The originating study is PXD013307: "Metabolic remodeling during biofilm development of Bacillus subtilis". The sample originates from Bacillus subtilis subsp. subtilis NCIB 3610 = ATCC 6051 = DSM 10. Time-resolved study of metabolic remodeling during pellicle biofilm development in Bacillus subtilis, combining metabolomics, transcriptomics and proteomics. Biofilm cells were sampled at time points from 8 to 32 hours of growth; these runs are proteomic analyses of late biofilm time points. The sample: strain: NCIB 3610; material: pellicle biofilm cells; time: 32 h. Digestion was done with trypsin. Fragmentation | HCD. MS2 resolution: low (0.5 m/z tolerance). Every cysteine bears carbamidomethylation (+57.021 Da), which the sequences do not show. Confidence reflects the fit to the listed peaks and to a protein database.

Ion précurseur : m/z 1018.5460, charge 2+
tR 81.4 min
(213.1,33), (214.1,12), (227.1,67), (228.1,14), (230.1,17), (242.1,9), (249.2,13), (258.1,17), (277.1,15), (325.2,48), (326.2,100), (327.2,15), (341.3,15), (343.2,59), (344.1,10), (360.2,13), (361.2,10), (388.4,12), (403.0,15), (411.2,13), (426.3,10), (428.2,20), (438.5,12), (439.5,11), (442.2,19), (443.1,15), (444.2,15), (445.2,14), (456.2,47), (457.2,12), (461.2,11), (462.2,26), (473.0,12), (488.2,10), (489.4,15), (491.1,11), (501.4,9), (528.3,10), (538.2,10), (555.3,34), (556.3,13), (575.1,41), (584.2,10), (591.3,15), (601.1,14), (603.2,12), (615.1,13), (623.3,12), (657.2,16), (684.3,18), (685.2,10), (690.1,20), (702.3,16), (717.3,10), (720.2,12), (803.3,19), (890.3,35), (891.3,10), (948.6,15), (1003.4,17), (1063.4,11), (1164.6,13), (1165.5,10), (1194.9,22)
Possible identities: {"LTQLVFIGTDLDEETITK": 0.99}
Mods: none
Monoisotopic mass: 2035.0725 Da
Mass error: +2.4 ppm
Organism: Bacillus subtilis
Neutral mass: 2035.077 Da
Residues the ladder does not order: L1-Q3, F6-G8, D10-D12, I16-K18
Annotated peaks:
(213.1,33) ?, (214.1,12) ?, (227.1,67) ?, (228.1,14) ?, (230.1,17) y2-H2O, (242.1,9) ?, (249.2,13) ?, (258.1,17) ?, (277.1,15) ?, (325.2,48) b3-H2O, (326.2,100) ?, (327.2,15) ?, (341.3,15) ?, (343.2,59) b3, (344.1,10) ?, (360.2,13) ?, (361.2,10) y3, (388.4,12) ?, (403.0,15) ?, (411.2,13) ?, (426.3,10) ?, (428.2,20) a4, (438.5,12) ?, (439.5,11) ?, (442.2,19) ?, (443.1,15) ?, (444.2,15) y4-H2O, (445.2,14) ?, (456.2,47) b4, (457.2,12) b4 13C, (461.2,11) ?, (462.2,26) y4, (473.0,12) ?, (488.2,10) ?, (489.4,15) ?, (491.1,11) ?, (501.4,9) ?, (528.3,10) ?, (538.2,10) b5-NH3, (555.3,34) b5, (556.3,13) b5 13C, (575.1,41) ?, (584.2,10) ?, (591.3,15) y5, (601.1,14) ?, (603.2,12) ?, (615.1,13) ?, (623.3,12) ?, (657.2,16) ?, (684.3,18) b6-H2O, (685.2,10) b6-H2O 13C, (690.1,20) ?, (702.3,16) b6 or y6-H2O, (717.3,10) ?, (720.2,12) y6, (803.3,19) ?, (890.3,35) ?, (891.3,10) ?, (948.6,15) ?, (1003.4,17) ?, (1063.4,11) y9, (1164.6,13) y10, (1165.5,10) y10 13C, (1194.9,22) ?